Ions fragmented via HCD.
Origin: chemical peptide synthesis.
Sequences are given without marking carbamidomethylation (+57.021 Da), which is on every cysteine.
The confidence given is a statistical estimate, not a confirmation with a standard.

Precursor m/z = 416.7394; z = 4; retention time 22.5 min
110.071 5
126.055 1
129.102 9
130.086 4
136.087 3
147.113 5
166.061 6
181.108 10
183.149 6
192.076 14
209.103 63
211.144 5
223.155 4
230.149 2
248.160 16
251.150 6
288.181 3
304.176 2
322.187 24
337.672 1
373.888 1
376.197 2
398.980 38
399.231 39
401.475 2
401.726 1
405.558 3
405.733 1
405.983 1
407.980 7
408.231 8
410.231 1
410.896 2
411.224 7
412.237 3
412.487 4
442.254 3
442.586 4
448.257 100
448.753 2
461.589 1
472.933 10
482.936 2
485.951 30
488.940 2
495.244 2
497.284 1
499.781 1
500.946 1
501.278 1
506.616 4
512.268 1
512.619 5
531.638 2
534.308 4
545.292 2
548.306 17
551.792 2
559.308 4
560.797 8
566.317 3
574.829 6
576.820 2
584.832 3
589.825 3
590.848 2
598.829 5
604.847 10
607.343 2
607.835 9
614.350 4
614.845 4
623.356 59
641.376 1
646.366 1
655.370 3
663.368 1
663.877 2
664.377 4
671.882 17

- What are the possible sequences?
  AHLPPPRPPRPAETK - confident

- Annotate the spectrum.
  * 110.071 = imm H
* 129.102 = y1-H2O+
* 130.086 = y1-NH3+
* 147.113 = y1+
* 181.108 = a2+
* 183.149 = internal-LP-CO
* 209.103 = b2+
* 211.144 = internal-LP
* 223.155 = internal-HL-CO
* 230.149 = y2-H2O+
* 248.160 = y2+
* 251.150 = internal-HL
* 304.176 = b3-H2O+
* 322.187 = b3+
* 373.888 = b10+++
* 398.980 = y14++++
* 399.231 = y14++++ 13C
* 412.237 = p-H2O++++
* 412.487 = p-NH3++++
* 448.257 = y8++
* 472.933 = b13+++
* 485.951 = y13+++
* 506.616 = b14+++
* 531.638 = y14+++
* 545.292 = y5+
* 566.317 = y10-NH3++
* 574.829 = y10++
* 614.350 = y11-H2O++
* 614.845 = y11-NH3++
* 623.356 = y11++
* 663.368 = y12-NH3++
* 671.882 = y12++